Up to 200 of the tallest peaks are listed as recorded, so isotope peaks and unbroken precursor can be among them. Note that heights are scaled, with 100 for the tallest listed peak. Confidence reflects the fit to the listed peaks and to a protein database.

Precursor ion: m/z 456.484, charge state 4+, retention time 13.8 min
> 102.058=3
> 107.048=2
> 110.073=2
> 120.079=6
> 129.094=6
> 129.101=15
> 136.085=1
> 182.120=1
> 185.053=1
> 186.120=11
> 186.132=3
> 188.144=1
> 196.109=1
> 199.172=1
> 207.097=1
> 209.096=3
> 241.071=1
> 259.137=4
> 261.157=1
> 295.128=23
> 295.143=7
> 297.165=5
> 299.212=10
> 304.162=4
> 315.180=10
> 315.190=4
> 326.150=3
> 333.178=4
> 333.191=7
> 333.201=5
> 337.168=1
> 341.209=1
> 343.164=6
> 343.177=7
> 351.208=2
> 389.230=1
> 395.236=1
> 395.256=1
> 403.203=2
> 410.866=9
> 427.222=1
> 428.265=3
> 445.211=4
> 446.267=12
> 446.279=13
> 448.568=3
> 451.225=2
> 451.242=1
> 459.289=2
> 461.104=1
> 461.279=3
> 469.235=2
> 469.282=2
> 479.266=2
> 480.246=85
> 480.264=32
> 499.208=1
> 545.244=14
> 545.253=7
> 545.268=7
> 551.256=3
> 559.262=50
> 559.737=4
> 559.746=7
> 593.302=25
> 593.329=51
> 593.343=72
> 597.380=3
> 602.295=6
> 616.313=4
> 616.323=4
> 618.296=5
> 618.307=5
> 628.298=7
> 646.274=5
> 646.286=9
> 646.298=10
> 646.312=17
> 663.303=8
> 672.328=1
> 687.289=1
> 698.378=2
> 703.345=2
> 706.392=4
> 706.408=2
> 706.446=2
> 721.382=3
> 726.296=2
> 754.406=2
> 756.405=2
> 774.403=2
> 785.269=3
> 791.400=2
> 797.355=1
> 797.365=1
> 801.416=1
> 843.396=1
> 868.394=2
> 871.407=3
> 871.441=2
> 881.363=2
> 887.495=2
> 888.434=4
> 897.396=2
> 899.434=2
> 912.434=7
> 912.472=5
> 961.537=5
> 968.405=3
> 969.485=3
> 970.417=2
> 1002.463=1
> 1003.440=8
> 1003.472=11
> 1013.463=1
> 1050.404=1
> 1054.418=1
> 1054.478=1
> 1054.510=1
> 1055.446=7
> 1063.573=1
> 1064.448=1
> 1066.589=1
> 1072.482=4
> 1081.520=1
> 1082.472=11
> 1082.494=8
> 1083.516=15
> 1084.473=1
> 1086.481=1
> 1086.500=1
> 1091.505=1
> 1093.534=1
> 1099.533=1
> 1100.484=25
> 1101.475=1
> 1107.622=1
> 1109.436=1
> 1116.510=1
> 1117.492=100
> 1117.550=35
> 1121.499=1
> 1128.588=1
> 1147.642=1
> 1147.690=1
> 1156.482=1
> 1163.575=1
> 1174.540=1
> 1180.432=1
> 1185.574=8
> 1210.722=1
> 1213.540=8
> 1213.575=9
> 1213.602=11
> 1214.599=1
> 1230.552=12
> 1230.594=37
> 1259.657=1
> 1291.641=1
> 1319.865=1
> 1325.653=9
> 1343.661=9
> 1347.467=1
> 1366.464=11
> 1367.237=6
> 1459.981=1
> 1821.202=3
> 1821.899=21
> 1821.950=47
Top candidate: GERAMTKDNNLLGKFE
P(correct): 99%
Elemental formula: C77H127N23O26S
Share of listed intensity explained: 45%
From protein: Heat shock cognate 71 kDa protein (HSPA8, P11142)
Location: 445-460
Species: Homo sapiens
Measured neutral mass: 1821.907 Da
Order not fixed by the main ion series: G1-R3, A4-M5, G13-K14, F15-E16
Ions assigned: 1117.492 (b10+) | 480.246 (y4+) | 593.329 (y5+) | 559.262 (b10++) | 1230.594 (b11+) | 1100.484 (b10-NH3+) | 295.128 (y2+) | 446.279 (int. LGKF) | 186.120 (int. GK) | 1003.472 (b9+) | 646.298 (b6+) | 315.180 (a3+) | 299.212 (int. LGK) | 1325.653 (b12-H2O+) | 1213.575 (b11-NH3+) | 1343.661 (b12+) | 410.866 (b11+++) | 343.177 (b3+) | 545.253 (b5+) | 333.191 (int. GKF) | 628.298 (b6-H2O+) | 120.079 (imm. F) | 297.165 (y5++) | 618.307 (a6+) | 445.211 (b8++) | 448.568 (b12+++) | 871.407 (b8-H2O+) | 102.058 (imm. E) | 326.150 (b3-NH3+) | 774.403 (b7+) | 756.405 (b7-H2O+) | 706.408 (y6+) | 672.328 (b12++) | 1101.475 (b10-NH3+ M+1) | 1099.533 (b10-H2O+)

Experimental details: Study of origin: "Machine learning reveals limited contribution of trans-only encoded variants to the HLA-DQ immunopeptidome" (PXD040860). The sample was obtained from Homo sapiens. The sample: run type: fraction series; strain: IHW09031; material: HLA-homozygous B lymphoblastoid cells; medium: RPMI with 15% fetal bovine serum and sodium pyruvate; extract: HLA-DQ-bound peptides (SPVL3 antibody affinity eluate); fraction: RP-HPLC fraction 20. Take into account that no protease digestion was applied to these peptides. Data acquired on TripleTOF 5600.